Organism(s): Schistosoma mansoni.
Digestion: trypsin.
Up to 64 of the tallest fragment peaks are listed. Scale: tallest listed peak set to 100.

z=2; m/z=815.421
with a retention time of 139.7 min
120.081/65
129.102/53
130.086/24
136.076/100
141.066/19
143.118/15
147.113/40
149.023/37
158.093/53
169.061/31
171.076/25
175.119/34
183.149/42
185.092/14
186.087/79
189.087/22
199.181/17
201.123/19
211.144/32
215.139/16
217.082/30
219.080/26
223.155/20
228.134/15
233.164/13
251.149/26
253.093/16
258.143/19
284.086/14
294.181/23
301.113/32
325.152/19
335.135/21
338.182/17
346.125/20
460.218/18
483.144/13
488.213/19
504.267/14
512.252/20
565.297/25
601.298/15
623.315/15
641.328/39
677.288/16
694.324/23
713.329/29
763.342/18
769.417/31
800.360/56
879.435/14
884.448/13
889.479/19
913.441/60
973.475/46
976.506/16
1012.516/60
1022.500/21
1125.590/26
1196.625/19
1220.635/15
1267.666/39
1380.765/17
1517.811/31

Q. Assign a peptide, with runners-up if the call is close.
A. GLYGNIVLSGGSSMFK (secure)

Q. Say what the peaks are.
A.
136.076 imm(Y)
120.081 imm(F)
1012.516 y10
913.441 y9
800.360 y8
129.102 y1-H2O
147.113 y1
713.329 y7
1125.590 y11
130.086 y1-NH3
294.181 y2
335.135 int YGN
512.252 y4
258.143 int LSG
488.213 b5-NH3
143.118 a2
601.298 b6-NH3

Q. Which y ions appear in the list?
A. y1, y2, y4, y7, y8, y9, y10 and y11.